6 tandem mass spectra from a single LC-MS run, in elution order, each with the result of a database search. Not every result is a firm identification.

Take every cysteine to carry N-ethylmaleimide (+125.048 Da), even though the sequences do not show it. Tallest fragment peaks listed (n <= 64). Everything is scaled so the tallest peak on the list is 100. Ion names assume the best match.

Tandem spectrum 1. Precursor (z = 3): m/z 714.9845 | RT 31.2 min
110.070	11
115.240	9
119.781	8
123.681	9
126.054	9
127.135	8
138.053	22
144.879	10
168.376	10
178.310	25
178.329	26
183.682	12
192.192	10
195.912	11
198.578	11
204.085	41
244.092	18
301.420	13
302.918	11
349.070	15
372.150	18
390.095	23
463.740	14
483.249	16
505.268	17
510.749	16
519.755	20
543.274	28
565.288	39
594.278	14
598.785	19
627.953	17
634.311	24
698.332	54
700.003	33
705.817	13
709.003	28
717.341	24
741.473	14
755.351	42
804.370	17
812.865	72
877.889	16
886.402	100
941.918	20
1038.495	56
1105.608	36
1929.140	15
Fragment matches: {"110.070": "imm(H)", "244.092": "b3+", "372.150": "b4+", "510.749": "y9-H2O++", "519.755": "y9++", "598.785": "y11++", "634.311": "y12++", "698.332": "y14++", "717.341": "y6+", "755.351": "y15++", "804.370": "y7+", "812.865": "b17++", "877.889": "y17-NH3++", "886.402": "y17++", "941.918": "y18-NH3++", "1038.495": "y9+"}
Assignment: N[Deamidated]GAQFDNGAASAPHSPTSQER [near certain, 98%]

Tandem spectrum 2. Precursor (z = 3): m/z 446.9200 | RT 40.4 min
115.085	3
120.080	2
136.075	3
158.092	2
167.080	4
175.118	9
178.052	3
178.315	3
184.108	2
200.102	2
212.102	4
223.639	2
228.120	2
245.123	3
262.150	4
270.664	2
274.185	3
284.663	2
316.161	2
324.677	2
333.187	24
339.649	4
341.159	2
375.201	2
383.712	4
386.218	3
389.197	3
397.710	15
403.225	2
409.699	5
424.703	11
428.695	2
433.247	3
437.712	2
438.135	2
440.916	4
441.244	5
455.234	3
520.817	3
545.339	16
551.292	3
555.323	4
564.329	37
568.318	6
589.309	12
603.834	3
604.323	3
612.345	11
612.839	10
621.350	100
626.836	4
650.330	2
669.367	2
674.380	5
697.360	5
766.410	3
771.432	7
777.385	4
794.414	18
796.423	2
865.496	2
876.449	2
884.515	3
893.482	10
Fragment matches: {"158.092": "y1-NH3+", "175.118": "y1+", "184.108": "a2+", "212.102": "b2+", "223.639": "y4++", "228.120": "b4++", "245.123": "y2-NH3+", "262.150": "y2+", "284.663": "b5++", "316.161": "y3-NH3+", "324.677": "b6-NH3++", "333.187": "y3+", "386.218": "y7++", "389.197": "b7-NH3++", "397.710": "b7++", "440.916": "prec-H2O+++", "441.244": "prec-NH3+++", "455.234": "b4+", "520.817": "y9++", "545.339": "y5+", "551.292": "b5-NH3+", "555.323": "y10-H2O++", "564.329": "y10++", "568.318": "b5+", "612.345": "y11-H2O++", "612.839": "y11-NH3++", "621.350": "y11++", "674.380": "y6+", "771.432": "y7+", "777.385": "b7-NH3+", "794.414": "b7+", "876.449": "b8-NH3+", "884.515": "y8+", "893.482": "b8+"}
Assignment: PNSRLPEVIASR [near certain, 99%]

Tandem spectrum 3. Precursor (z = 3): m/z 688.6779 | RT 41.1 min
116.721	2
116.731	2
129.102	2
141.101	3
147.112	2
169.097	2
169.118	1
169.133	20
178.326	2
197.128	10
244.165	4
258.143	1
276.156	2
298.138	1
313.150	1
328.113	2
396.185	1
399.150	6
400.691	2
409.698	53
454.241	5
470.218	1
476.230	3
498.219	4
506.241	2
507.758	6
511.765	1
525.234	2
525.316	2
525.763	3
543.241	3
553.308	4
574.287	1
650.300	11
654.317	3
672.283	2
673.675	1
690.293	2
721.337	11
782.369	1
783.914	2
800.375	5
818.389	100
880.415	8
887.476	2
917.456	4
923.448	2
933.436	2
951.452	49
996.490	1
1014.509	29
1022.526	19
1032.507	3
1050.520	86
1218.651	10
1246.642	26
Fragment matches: {"129.102": "y1-H2O+", "141.101": "int PA-CO", "147.112": "y1+", "169.097": "int PA", "169.133": "int VP-CO", "197.128": "int VP", "258.143": "y2-H2O+", "276.156": "y2+", "298.138": "int PEA", "313.150": "int PAGS", "328.113": "b3+", "399.150": "b4+", "400.691": "y8-H2O++", "409.698": "y8++", "454.241": "int RPEA", "476.230": "b9++", "498.219": "b5+", "506.241": "y4+", "507.758": "y10++", "525.763": "b10++", "543.241": "int PAGSTE", "574.287": "b11++", "650.300": "y6+", "654.317": "b6+", "721.337": "y7+", "783.914": "y15++", "800.375": "y8-H2O+", "818.389": "y8+", "880.415": "b8+", "917.456": "y9+", "933.436": "b9-H2O+", "951.452": "b9+", "996.490": "y10-H2O+", "1014.509": "y10+", "1022.526": "a10+", "1032.507": "b10-H2O+", "1050.520": "b10+", "1218.651": "a12+", "1246.642": "b12+"}
Assignment: [Glu->pyro-Glu]-ESEAVRPEAVPVPAGSTEEK [toss-up, 60%]; or other [toss-up, 40%]

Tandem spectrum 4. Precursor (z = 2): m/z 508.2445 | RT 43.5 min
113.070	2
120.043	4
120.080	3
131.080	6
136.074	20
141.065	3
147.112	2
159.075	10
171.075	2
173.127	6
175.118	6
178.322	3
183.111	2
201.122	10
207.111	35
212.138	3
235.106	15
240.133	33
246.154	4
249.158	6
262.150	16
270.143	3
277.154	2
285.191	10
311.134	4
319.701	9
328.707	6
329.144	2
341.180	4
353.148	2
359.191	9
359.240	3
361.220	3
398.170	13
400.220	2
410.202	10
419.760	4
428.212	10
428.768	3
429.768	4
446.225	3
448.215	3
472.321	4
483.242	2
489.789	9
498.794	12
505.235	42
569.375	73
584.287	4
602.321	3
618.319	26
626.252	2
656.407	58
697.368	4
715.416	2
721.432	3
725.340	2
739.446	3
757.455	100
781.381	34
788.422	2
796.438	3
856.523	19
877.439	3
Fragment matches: {"120.080": "imm(F)", "136.074": "imm(Y)", "175.118": "y1+", "207.111": "a2+", "235.106": "b2+", "262.150": "y2+", "398.170": "b3+", "448.215": "y4+", "505.235": "y5+", "618.319": "y6+", "781.381": "y7+"}
Assignment: SFYLGADSR [near certain, 99%]

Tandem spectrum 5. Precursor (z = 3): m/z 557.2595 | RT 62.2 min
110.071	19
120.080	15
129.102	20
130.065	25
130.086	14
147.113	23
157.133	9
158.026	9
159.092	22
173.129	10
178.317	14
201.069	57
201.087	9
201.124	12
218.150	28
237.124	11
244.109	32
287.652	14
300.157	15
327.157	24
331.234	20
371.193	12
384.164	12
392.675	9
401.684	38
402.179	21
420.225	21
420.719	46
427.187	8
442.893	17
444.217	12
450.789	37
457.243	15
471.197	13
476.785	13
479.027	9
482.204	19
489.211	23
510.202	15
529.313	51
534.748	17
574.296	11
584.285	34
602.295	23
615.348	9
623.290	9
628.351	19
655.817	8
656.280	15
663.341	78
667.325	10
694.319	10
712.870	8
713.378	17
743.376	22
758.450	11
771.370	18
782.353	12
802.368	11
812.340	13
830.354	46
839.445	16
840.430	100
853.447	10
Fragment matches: {"110.071": "imm(H)", "129.102": "y1-H2O+", "130.086": "y1-NH3+", "147.113": "y1+", "159.092": "imm(W)", "201.124": "y2-NH3+", "218.150": "y2+", "237.124": "a2+", "331.234": "y3+", "384.164": "b3-H2O+", "402.179": "b3+", "420.719": "y7++", "471.197": "b4-H2O+", "489.211": "b4+", "510.202": "int PN[Ammonia-loss]EW", "534.748": "y8++", "584.285": "b5-H2O+", "602.295": "b5+", "628.351": "y5-H2O+", "694.319": "int PN[Ammonia-loss]EWIA", "743.376": "y6+", "812.340": "b6-H2O+", "830.354": "b6+", "840.430": "y7+"}
Assignment: TYHSLCPN[Ammonia-loss]EWIAK [likely, 75%]; or other [long shot, 25%]

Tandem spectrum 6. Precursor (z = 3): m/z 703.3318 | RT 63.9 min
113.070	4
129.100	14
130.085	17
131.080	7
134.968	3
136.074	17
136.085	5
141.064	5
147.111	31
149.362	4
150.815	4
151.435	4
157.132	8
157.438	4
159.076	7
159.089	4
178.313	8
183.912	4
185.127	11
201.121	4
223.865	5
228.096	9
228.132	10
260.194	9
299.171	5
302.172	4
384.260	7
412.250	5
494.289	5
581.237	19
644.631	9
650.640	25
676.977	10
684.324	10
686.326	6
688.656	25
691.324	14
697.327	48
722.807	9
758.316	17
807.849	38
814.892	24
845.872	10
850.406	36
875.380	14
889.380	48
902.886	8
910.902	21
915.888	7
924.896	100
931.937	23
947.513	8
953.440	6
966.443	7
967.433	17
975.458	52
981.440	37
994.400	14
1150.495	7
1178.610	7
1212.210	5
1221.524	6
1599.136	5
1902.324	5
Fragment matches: {"129.100": "y1-H2O+", "130.085": "y1-NH3+", "131.080": "a2+", "136.074": "imm(Y)", "141.064": "b2-H2O+", "147.111": "y1+", "159.076": "b2+", "228.096": "b3-H2O+", "260.194": "y2+", "494.289": "y4+", "650.640": "y18+++", "684.324": "y19+++", "697.327": "prec-H2O+++", "814.892": "y15++", "850.406": "y16++", "931.937": "y17++", "947.513": "y9+", "966.443": "y18-H2O++", "975.458": "y18++"}
Assignment: GTSYATIAQTEGPEAVYAIK plus a calcium ion in place of two protons (+37.947 Da), site not determined [toss-up, 40%]; or other [toss-up, 60%]

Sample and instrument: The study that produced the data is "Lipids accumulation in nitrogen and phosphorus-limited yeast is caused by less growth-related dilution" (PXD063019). Organisms in this study: Yarrowia lipolytica and Rhodotorula toruloides. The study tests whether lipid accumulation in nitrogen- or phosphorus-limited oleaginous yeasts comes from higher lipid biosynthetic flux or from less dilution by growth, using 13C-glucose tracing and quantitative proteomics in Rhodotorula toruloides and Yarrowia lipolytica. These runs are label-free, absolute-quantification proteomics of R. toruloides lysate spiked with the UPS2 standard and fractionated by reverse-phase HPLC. Conditions of this sample: strain: IFO0880; material: cells; method: label-free data-dependent acquisition, Orbitrap Fusion Lumos. Protease: trypsin. Fragmentation: HCD.